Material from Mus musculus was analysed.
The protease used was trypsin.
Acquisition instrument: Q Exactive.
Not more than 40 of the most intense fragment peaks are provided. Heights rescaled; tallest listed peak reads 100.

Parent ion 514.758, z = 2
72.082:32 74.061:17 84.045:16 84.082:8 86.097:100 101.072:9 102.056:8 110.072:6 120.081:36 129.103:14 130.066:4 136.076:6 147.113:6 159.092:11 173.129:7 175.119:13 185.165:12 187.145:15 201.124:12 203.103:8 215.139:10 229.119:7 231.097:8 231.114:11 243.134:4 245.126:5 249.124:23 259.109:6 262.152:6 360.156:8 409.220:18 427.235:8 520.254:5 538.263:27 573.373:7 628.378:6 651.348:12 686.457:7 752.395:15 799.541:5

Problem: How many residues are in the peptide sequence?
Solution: It contains 8 residues.

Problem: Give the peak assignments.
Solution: 86.097 -> imm(L/I), 120.081 -> imm(F), 538.263 -> y(4)+, 249.124 -> a(2)+, 409.220 -> y(3)+, 74.061 -> imm(T), 84.045 -> imm(E-H2O), 752.395 -> y(6)+, 187.145 -> int. TL-CO, 175.119 -> y(1)+, 651.348 -> y(5)+, 215.139 -> int. TL, 360.156 -> b(3)-H2O+, 102.056 -> a(1)+, 262.152 -> y(2)+, 259.109 -> b(2)-H2O+, 245.126 -> y(2)-NH3+, 520.254 -> y(4)-H2O+, 243.134 -> int. LE

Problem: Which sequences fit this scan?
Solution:
- EFTLEFSR, probability 99%

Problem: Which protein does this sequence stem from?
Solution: Sarcoplasmic/endoplasmic reticulum calcium ATPase 1 (Atp2a1, Q8R429), residues 482 to 489; number of other genes with the same peptide: 2.

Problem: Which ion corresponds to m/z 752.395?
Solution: At m/z 752.395 the ion is y(6)+, which denotes the last 6 residues (TLEFSR), charge 1+.